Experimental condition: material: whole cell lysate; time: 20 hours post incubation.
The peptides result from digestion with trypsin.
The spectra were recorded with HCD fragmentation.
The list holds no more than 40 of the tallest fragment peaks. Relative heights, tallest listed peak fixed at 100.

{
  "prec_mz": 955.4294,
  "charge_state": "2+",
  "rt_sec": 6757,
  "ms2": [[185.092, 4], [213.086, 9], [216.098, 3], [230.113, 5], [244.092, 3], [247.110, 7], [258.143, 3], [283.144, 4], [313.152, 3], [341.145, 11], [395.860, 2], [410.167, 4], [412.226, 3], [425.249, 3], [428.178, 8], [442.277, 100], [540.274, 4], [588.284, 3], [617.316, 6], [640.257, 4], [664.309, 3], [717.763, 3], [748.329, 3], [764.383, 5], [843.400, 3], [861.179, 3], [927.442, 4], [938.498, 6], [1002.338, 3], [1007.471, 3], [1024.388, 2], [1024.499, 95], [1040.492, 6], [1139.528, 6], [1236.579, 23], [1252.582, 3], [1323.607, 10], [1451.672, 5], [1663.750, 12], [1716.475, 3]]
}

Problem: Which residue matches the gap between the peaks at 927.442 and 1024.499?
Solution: A gap of 97.057 fits proline (P), residue mass 97.053.

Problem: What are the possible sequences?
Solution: VM(+15.99)PDQSPDPYFQQWR (0.99)

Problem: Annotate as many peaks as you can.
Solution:
185.092 int. SP
213.086 int. PD
216.098 int. QS
244.092 int. DQ
247.110 b2
313.152 int. QSP
341.145 int. PDQ
428.178 int. PDQS
617.316 y4
640.257 int. PDQSPD
664.309 int. PYFQQ
748.329 int. PDPYFQ
764.383 y5
927.442 y6
1007.471 y7-NH3
1024.499 y7
1139.528 y8
1236.579 y9
1323.607 y10
1451.672 y11
1663.750 y13

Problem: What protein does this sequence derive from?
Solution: arsenite-transporting ATPase (CT0980, Q8KDR5), residues 249 to 263.